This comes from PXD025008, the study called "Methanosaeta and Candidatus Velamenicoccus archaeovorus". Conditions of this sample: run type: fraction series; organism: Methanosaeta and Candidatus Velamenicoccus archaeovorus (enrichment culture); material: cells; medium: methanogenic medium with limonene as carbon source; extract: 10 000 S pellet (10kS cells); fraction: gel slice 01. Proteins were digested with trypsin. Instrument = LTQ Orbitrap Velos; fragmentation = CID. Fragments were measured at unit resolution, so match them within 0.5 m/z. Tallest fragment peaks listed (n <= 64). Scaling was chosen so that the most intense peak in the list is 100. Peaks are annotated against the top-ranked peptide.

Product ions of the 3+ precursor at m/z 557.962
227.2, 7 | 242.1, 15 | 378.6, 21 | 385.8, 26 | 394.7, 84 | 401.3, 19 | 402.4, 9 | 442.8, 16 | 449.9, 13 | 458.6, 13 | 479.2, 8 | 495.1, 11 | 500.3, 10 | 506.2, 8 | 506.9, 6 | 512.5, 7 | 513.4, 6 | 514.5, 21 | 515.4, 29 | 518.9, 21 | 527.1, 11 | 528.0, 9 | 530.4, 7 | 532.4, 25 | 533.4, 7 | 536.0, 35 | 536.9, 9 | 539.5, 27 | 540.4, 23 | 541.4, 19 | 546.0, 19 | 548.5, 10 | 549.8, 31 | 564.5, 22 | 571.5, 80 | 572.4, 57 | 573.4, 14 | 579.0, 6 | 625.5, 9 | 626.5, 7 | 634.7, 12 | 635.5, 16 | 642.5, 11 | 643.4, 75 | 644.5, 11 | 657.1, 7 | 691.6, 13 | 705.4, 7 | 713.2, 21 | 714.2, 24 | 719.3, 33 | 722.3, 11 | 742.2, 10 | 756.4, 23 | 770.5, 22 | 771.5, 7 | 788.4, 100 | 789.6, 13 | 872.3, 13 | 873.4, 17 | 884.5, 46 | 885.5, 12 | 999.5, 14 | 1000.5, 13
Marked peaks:
788.4	y7
394.7	y7^2
458.6	y8^2 +Q
515.4	y9^2 +L
657.1	y12^2 +LGI
530.4	b5
643.4	b6 +I
756.4	b7 +L
884.5	b8 +Q
442.8	b8^2
227.2	b2-H2O
714.2	b13^2 or y13^2
644.5	b6 M+1
789.6	y7 M+1
885.5	b8 M+1
Top candidate: MLDLGILQPESQTAR
ID confidence: 99%
Modified residues: none
Elemental formula: C71H122N20O24S
Intensity explained: 36%
Backbone bonds with an ion: 5 of 14
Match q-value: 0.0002
Precursor neutral mass: 1670.864 Da